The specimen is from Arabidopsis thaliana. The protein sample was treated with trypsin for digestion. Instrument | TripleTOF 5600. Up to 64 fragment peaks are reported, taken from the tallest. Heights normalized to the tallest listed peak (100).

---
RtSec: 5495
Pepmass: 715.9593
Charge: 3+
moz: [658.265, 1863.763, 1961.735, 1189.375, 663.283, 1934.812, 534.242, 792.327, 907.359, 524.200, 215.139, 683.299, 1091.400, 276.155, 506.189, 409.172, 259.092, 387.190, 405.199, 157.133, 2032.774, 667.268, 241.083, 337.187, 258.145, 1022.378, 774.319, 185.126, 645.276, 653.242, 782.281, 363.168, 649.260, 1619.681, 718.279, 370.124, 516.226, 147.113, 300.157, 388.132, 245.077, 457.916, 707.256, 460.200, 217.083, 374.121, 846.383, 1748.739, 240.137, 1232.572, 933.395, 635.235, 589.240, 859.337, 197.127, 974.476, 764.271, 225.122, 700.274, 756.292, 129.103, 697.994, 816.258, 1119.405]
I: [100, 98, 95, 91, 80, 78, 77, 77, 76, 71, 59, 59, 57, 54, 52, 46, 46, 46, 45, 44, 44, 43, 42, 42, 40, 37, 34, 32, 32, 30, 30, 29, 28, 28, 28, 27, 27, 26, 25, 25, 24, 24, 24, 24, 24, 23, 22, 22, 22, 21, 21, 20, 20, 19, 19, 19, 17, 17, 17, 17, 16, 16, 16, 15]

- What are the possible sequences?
  LADEEEEEEKKEEDS(ph)EK (confident)

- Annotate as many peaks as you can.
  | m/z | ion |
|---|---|
| 129.103 | y1-H2O |
| 147.113 | y1 |
| 157.133 | a2 |
| 185.126 | b2 |
| 258.145 | y2-H2O |
| 276.155 | y2 |
| 300.157 | b3 |
| 370.124 | internal EEE-H2O |
| 374.121 | internal DEE |
| 388.132 | internal EEE |
| 460.200 | y4-H3PO4 |
| 516.226 | internal EEEK |
| 589.240 | y5-H3PO4 |
| 683.299 | prec-H3PO4+++ |
| 718.279 | y6-H3PO4 |
| 816.258 | y6 |
| 846.383 | y7-H3PO4 |
| 859.337 | y13++ |
| 974.476 | y8-H3PO4 |
| 1232.572 | y10-H3PO4 |
| 1619.681 | y13-H3PO4 |
| 1748.739 | y14-H3PO4 |
| 1863.763 | y15-H3PO4 |
| 1934.812 | y16-H3PO4 |
| 1961.735 | y15 |
| 2032.774 | y16 |

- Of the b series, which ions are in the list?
  b2 and b3.

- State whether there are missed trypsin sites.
  It contains 2, located after K10 and K11.

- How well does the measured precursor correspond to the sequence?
  m/z (calc) = 715.9580; error = +1.8 ppm.